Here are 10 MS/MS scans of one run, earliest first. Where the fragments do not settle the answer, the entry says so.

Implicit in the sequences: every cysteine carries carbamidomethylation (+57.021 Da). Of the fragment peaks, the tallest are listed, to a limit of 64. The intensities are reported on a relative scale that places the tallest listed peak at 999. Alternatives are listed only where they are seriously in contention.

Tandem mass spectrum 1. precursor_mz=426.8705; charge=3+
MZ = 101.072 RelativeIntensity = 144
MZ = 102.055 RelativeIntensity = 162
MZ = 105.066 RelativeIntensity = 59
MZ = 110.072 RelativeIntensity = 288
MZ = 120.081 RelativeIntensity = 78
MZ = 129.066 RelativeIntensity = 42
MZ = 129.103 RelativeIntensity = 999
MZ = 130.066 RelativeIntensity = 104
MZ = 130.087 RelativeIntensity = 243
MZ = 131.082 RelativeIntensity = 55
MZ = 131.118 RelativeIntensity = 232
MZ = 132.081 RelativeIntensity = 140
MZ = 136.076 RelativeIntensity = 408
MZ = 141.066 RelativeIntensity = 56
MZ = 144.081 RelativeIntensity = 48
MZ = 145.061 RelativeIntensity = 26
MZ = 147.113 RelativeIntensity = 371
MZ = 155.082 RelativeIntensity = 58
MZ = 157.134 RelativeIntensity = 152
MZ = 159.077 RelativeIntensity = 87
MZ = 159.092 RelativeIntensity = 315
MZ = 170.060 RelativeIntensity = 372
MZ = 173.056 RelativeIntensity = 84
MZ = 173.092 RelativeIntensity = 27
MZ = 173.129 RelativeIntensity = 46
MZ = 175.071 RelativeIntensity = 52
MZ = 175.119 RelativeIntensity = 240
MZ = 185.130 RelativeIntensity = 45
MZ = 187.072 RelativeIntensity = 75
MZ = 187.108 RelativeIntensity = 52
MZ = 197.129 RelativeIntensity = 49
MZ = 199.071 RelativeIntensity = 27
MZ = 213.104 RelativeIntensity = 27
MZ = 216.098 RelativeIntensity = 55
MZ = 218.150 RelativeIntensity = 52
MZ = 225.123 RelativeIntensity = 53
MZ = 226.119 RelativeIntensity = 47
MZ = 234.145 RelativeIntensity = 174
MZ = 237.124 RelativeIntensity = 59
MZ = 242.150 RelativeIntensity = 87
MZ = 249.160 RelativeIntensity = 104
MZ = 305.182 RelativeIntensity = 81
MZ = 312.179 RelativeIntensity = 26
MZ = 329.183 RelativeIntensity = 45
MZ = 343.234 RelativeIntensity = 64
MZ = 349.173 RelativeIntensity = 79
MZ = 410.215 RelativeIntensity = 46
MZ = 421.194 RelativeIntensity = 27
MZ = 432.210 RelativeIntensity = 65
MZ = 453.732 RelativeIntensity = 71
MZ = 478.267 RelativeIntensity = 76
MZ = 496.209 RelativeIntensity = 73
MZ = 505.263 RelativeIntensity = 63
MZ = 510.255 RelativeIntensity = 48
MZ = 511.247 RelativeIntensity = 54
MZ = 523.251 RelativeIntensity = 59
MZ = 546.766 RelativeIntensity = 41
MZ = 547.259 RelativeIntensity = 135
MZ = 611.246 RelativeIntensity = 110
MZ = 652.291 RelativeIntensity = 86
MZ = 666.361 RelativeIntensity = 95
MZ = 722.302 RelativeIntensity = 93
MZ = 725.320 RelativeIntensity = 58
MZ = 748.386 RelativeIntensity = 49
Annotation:
- y1, 147.113
- y3, 305.182
- y5, 505.263
- y7, 748.386
- y8²⁺, 410.215
- y9²⁺, 453.732
- y10²⁺, 511.247
- y11²⁺, 546.766
- y1-H2O, 129.103
- y1-NH3, 130.087
- prec-NH3³⁺, 421.194
- imm(E), 102.055
- imm(W), 159.092
Candidates, best first:
#1 WADSADKAEGTK, probability 0.99
Modifications: none; Theoretical neutral mass: 1277.5888 Da; Explained intensity: 34%; Residues whose order the peaks leave open: D6-K7, A8-E9, G10-T11

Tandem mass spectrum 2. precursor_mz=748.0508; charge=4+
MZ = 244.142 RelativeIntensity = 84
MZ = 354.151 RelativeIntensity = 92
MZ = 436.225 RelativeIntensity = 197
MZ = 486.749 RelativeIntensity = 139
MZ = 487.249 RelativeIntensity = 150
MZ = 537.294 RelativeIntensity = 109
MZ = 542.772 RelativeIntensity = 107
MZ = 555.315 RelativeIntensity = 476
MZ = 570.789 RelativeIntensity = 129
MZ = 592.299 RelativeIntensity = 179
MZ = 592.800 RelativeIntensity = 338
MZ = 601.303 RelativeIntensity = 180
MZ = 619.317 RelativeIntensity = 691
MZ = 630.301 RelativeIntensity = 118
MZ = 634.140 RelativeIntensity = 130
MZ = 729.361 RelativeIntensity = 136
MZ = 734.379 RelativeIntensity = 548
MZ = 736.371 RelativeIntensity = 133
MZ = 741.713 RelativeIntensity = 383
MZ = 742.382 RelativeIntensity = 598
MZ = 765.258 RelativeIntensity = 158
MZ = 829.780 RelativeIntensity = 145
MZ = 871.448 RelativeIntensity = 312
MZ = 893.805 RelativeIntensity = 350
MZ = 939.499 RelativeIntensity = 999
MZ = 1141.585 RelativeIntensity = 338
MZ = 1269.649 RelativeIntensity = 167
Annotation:
- y5, 619.317
- b12²⁺, 765.258
- b14²⁺, 893.805
- y5-CH4SO, 555.315
- y5-H2O, 601.303
Candidates, best first:
#1 CTCHEGGHWECDQEPCLVDPDM[+15.9949]IK, probability 0.60

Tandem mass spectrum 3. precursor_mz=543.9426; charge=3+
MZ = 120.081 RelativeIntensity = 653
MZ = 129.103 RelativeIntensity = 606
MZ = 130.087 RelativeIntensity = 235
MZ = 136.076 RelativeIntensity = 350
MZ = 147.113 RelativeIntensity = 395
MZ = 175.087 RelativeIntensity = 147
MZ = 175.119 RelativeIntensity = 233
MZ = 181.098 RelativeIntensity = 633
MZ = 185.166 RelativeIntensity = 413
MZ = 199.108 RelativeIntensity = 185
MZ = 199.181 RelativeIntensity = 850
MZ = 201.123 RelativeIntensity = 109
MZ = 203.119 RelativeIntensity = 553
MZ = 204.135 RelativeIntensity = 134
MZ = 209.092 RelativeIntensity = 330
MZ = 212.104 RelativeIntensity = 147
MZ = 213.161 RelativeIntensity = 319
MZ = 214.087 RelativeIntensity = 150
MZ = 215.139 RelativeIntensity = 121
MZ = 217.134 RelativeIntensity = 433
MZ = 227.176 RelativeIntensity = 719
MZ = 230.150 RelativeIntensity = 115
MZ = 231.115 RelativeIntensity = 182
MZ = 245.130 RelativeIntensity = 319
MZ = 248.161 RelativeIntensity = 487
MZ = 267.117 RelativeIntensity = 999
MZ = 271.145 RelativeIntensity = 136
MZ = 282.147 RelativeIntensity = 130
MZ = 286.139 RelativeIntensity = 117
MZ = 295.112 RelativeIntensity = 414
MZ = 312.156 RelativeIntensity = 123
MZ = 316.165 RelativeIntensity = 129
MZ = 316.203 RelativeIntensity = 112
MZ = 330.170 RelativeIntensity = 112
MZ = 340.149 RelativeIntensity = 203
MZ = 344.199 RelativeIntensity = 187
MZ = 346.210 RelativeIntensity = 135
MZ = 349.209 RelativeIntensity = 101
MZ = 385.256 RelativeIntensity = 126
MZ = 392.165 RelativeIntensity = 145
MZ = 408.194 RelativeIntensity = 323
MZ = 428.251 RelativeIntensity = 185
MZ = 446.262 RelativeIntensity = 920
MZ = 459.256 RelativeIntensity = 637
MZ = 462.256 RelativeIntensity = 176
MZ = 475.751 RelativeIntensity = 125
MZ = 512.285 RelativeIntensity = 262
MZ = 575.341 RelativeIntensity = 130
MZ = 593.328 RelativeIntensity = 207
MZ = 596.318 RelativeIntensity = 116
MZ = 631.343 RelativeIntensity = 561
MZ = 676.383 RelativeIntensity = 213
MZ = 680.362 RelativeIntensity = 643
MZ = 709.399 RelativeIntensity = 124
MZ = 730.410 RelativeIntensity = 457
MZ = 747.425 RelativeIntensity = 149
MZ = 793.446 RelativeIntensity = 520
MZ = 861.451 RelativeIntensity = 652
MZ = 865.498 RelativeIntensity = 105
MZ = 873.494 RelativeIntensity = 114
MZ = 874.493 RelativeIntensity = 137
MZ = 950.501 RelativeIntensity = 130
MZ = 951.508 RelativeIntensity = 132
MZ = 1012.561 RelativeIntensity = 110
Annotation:
- y1, 147.113
- y2, 248.161
- y4, 459.256
- y5, 596.318
- y6, 709.399
- y8, 865.498
- y9, 1012.561
- y1-H2O, 129.103
- y1-NH3, 130.087
- y2-H2O, 230.150
- y3-H2O, 344.199
- b2-H2O, 209.092
- a2, 199.108
- imm(F), 120.081
Candidates, best first:
#1 EPPFM[+15.9949]FGVLHPNTK, probability 0.99
Modifications: oxidation on M5; Theoretical neutral mass: 1628.8021 Da; Explained intensity: 22%; Residues whose order the peaks leave open: E1-M5, G7-V8, P11-N12

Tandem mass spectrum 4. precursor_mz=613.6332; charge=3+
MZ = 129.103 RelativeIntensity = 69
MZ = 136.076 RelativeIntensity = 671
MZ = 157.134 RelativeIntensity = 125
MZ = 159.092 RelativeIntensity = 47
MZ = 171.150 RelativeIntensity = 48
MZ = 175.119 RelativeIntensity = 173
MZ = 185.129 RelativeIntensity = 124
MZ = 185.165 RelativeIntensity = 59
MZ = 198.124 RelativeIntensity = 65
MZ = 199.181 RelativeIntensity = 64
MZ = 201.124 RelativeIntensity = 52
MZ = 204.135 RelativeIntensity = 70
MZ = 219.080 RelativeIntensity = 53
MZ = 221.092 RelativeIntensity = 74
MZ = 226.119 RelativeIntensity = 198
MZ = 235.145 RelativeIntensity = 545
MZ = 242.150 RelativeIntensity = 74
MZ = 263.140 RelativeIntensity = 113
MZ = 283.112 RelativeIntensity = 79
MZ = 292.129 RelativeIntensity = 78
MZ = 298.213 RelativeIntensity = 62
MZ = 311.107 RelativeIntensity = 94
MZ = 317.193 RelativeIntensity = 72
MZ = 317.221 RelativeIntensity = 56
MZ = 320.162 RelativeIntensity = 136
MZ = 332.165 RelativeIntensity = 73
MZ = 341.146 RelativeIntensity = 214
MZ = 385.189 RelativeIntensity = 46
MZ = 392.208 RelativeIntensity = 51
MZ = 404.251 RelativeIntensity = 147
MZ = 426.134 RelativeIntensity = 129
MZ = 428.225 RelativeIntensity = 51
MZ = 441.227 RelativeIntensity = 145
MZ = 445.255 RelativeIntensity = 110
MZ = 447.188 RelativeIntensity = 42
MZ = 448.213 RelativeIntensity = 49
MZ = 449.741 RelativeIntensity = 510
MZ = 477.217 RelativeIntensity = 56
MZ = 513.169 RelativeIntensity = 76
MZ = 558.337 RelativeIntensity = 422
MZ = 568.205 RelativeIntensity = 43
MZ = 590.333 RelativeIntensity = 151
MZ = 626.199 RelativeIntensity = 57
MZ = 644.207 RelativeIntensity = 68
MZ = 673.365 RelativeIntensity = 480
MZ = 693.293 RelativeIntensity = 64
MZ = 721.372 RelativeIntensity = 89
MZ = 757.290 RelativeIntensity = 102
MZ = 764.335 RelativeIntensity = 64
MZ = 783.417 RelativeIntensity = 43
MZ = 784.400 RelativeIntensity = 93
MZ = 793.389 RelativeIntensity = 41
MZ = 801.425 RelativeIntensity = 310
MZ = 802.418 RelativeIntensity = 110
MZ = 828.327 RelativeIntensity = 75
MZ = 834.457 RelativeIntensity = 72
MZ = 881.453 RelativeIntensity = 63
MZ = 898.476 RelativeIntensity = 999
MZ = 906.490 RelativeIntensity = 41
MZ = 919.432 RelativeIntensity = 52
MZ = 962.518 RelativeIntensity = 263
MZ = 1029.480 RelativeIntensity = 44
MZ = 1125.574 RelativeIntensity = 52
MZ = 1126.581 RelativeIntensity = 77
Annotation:
- y1, 175.119
- y3, 317.193
- y4, 445.255
- y5, 558.337
- y6, 673.365
- y7, 801.425
- y8, 898.476
- y8²⁺, 449.741
- b2, 311.107
- b3, 426.134
- b4, 513.169
- b5, 644.207
- b6, 757.290
- b7, 828.327
- y4-NH3, 428.225
- y7-H2O, 783.417
- y7-NH3, 784.400
- y7-H2O²⁺, 392.208
- y8-NH3, 881.453
- y8-NH3²⁺, 441.227
- b5-H2O, 626.199
- b6-CH4SO, 693.293
- a2, 283.112
- internal LA-CO, 157.134
- internal LA, 185.129
- internal PQ-CO, 198.124
- internal SM, 219.080
- internal PQ, 226.119
- internal LQ, 242.150
- internal LAL, 298.213
- internal SML, 332.165
- internal PQD, 341.146
- internal DSML, 447.188
- imm(Y), 136.076
Candidates, best first:
#1 M[+15.9949]YDSMLALPQDLQAAR, probability 0.99
Modifications: oxidation on M1; Theoretical neutral mass: 1837.8703 Da; Explained intensity: 68%; Residues whose order the peaks leave open: M1-Y2

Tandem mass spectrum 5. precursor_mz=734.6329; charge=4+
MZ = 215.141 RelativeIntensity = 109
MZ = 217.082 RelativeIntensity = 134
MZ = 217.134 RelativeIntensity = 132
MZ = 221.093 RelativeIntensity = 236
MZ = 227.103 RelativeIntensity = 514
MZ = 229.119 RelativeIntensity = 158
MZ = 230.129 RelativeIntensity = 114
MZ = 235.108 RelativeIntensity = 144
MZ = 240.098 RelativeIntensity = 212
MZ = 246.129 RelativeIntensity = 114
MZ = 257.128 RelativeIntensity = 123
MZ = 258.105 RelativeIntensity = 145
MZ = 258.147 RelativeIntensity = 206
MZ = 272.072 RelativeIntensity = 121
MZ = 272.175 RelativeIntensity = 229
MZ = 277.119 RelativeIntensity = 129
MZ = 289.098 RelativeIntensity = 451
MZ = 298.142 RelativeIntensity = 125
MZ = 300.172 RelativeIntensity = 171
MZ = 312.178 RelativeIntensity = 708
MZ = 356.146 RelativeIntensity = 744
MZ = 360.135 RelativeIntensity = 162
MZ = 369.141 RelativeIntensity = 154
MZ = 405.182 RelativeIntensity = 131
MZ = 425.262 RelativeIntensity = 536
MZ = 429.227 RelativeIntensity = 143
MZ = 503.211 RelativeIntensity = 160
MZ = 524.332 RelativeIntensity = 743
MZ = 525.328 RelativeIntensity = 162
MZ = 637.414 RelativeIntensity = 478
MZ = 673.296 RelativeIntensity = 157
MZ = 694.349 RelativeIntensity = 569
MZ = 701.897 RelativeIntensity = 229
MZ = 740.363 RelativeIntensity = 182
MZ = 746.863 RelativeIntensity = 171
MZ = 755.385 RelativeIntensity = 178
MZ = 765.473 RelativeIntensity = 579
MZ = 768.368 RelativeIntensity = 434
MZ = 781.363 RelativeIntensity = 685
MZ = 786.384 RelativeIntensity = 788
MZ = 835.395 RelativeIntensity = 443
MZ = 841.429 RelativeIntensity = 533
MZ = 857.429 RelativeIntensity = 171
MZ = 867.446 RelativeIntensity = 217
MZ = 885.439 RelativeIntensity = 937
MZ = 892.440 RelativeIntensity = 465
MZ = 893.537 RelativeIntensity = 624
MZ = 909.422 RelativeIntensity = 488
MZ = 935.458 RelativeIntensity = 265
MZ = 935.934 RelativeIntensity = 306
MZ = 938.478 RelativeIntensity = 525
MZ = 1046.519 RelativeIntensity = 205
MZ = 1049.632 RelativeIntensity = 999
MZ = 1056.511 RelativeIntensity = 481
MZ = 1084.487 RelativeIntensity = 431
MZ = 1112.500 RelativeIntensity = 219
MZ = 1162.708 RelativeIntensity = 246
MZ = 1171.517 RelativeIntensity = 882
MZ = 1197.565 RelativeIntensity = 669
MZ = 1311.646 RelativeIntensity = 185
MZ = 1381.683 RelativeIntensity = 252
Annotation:
- y2, 312.178
- y3, 425.262
- y4, 524.332
- y5, 637.414
- y6, 765.473
- y7, 893.537
- y9, 1049.632
- y10, 1162.708
- b6, 673.296
- b7, 786.384
- b8, 885.439
- y12-NH3²⁺, 701.897
- y23-NH3²⁺, 1381.683
- b7-H2O, 768.368
- b8-H2O, 867.446
- internal TL, 215.141
- internal PE, 227.103
- internal QQ, 257.128
- internal EF, 277.119
- internal PEE, 356.146
- internal PEEF, 503.211
Candidates, best first:
#1 VGDYHTLVPEEFEQEIGVQQIVIHR, probability 0.90
Modifications: none; Theoretical neutral mass: 2934.4876 Da; Explained intensity: 46%; Residues whose order the peaks leave open: V1-T6, P9-E15, G17-V18, H24-R25

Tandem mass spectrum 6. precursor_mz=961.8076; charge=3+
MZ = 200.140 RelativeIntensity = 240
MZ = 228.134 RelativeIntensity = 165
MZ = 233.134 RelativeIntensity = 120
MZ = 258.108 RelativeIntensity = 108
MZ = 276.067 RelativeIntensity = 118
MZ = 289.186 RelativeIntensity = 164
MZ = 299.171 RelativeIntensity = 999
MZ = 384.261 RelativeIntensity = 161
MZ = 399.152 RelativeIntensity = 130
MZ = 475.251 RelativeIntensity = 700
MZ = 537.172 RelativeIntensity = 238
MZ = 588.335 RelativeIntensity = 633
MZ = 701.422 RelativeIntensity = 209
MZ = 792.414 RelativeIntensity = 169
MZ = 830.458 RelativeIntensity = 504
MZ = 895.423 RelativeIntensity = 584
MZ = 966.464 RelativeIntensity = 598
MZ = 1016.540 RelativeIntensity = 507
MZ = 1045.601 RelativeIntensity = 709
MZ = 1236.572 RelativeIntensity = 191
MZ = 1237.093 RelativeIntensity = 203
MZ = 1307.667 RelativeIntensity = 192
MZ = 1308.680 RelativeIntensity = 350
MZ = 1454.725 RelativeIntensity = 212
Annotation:
- y3, 289.186
- y5, 475.251
- y6, 588.335
- y7, 701.422
- y8, 830.458
- y9, 1016.540
- y12, 1307.667
- y13, 1454.725
- y22²⁺, 1236.572
- b3, 299.171
- y2-H2O, 200.140
- internal NL, 228.134
- internal GEA, 258.108
Candidates, best first:
#1 IANLGNCNDSKLEFGSFWELIGEAAK, probability 0.90
Modifications: only the fixed ones; Theoretical neutral mass: 2882.3909 Da; Explained intensity: 59%; Residues whose order the peaks leave open: I1-N3, G5-E13, G15-F17, G22-E23, A24-K26

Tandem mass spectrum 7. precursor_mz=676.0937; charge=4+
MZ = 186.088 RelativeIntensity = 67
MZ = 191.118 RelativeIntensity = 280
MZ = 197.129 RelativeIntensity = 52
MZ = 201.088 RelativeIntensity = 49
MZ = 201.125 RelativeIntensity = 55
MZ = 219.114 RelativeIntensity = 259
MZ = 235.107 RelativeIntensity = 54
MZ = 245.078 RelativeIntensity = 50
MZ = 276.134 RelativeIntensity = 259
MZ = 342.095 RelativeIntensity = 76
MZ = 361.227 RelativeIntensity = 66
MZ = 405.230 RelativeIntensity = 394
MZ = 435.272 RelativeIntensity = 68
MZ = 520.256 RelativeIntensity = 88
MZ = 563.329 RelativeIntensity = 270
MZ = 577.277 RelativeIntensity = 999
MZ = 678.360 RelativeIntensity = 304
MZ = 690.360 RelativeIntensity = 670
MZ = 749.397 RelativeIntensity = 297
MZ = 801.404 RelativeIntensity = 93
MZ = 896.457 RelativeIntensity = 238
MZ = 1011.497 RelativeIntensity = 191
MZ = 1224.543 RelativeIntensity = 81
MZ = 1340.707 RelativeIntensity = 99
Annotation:
- y3, 405.230
- y4, 520.256
- y5, 577.277
- y6, 690.360
- b2, 219.114
- b3, 276.134
- b12, 1340.707
- y7-NH3, 801.404
- a2, 191.118
- internal LS, 201.125
- internal ED, 245.078
Candidates, best first:
#1 FAGLSLMQLHELLEDDAQLGDMVR, probability 0.90
Modifications: none; Theoretical neutral mass: 2700.3251 Da; Explained intensity: 64%; Residues whose order the peaks leave open: F1-A2, L4-L12, L13-Q18, M22-R24

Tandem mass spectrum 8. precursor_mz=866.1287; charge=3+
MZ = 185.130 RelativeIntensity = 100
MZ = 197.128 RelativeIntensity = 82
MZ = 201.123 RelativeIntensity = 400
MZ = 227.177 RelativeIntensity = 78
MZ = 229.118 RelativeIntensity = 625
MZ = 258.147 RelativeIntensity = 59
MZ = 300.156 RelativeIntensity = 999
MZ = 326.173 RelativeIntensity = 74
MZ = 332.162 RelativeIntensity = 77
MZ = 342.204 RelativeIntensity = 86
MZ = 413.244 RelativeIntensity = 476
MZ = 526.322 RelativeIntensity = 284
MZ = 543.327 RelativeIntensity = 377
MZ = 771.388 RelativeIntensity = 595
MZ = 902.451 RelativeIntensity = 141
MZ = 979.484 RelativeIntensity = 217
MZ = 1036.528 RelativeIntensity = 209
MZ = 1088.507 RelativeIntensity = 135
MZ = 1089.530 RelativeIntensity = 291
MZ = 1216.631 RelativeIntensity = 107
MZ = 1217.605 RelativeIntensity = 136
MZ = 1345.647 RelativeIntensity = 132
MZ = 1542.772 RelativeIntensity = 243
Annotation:
- y5, 543.327
- y8, 902.451
- y10, 1088.507
- y11, 1216.631
- y12, 1345.647
- y14²⁺, 771.388
- y18²⁺, 979.484
- b2, 229.118
- b3, 300.156
- b4, 413.244
- b5, 526.322
- a2, 201.123
- internal LA, 185.130
- internal PV, 197.128
- internal IL, 227.177
- internal EK, 258.147
- internal LDP, 326.173
Candidates, best first:
#1 DLAILLGMLDPVEKDANNMPVTAR, probability 0.90
Modifications: none; Theoretical neutral mass: 2595.3400 Da; Explained intensity: 82%; Residues whose order the peaks leave open: D1-L2, G7-D10, P11-V12, D15-A16, N17-M19, P20-R24

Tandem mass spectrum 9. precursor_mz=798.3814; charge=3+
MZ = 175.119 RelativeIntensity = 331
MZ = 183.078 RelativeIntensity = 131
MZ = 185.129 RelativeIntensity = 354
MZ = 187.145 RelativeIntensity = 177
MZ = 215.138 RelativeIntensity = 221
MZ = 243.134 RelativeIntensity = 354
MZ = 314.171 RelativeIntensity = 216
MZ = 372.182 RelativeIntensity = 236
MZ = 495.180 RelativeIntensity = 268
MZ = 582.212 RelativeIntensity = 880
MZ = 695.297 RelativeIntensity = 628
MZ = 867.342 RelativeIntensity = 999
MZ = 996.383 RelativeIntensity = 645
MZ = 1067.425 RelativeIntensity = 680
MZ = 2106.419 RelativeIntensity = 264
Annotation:
- y1, 175.119
- y3, 495.180
- y4, 582.212
- y5, 695.297
- y7, 867.342
- y8, 996.383
- y9, 1067.425
- b2, 185.129
- internal IE-CO, 215.138
- internal IE, 243.134
Candidates, best first:
#1 AIIEEMLGVLEQAEGDISCCR, probability 0.90
Modifications: only the fixed ones; Theoretical neutral mass: 2392.1073 Da; Explained intensity: 84%; Residues whose order the peaks leave open: A1-I2, I3-Q12, G15-D16

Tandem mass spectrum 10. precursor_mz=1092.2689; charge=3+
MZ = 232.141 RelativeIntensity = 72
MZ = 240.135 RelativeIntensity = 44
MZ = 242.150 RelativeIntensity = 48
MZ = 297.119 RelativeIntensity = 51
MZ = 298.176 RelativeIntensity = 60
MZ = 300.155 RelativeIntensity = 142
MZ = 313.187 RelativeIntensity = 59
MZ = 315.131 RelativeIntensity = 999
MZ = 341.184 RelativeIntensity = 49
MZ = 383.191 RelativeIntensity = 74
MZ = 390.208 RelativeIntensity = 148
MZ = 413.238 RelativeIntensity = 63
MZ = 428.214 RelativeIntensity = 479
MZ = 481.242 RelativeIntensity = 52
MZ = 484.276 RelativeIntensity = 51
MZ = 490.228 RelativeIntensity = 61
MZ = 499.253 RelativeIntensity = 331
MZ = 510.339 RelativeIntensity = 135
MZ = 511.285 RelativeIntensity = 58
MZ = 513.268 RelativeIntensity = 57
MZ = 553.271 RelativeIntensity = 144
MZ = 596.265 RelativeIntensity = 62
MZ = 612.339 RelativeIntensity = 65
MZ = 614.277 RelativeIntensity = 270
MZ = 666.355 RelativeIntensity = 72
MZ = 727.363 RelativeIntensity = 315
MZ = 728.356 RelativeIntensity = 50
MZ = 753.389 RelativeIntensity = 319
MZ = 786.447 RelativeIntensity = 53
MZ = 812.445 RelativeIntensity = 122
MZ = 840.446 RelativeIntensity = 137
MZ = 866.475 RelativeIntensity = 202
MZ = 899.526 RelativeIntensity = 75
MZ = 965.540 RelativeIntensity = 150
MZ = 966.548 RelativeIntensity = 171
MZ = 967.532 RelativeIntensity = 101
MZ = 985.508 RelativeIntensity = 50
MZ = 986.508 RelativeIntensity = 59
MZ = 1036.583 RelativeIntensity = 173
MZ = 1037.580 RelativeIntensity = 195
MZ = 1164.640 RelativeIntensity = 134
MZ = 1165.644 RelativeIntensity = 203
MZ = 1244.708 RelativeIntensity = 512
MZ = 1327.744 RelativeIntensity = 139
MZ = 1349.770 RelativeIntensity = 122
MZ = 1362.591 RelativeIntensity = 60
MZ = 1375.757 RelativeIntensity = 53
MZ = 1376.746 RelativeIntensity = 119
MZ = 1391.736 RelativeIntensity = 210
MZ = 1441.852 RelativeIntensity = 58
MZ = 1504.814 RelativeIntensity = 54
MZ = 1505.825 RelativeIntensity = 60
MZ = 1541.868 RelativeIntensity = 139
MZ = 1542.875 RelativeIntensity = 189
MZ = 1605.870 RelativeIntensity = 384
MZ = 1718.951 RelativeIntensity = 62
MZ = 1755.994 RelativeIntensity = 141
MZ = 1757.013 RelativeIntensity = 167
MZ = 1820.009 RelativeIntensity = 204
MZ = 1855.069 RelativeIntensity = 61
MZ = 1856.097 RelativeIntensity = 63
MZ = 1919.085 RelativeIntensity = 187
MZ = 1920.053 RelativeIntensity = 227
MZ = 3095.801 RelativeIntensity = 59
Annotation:
- y4, 510.339
- y6, 786.447
- y7, 899.526
- y10, 1244.708
- y11, 1391.736
- y12, 1504.814
- y13, 1605.870
- y14, 1718.951
- y15, 1820.009
- y16, 1919.085
- b3, 315.131
- b4, 428.214
- b5, 499.253
- b6, 614.277
- b7, 727.363
- b8, 840.446
- y11-CH4SO, 1327.744
- y13-CH4SO, 1541.868
- y15-CH4SO, 1755.994
- y16-CH4SO, 1855.069
- y21-H2O²⁺, 1165.644
- b3-H2O, 297.119
- b5-H2O, 481.242
- b6-H2O, 596.265
- a8, 812.445
- internal QI, 242.150
- internal IAD, 300.155
- internal AQI, 313.187
- internal IADI, 413.238
- y12 isotope, 1505.825
- y13-CH4SO isotope, 1542.875
Candidates, best first:
#1 DAQIADILSTAGTVVTITIM[+15.9949]PTFIFEHIIK, probability 0.99
Modifications: oxidation on M20; Theoretical neutral mass: 3273.7571 Da; Explained intensity: 63%; Residues whose order the peaks leave open: D1-Q3, S9-V14, P21-F23, F25-E26, H27-K30

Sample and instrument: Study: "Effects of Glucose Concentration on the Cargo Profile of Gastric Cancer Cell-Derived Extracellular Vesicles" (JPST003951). The origin of the sample is Mus musculus. Recorded for this sample: strain: GAN-KP gastric cancer cells; material: extracellular vesicles from conditioned medium. Protease: trypsin. The data come from Q Exactive.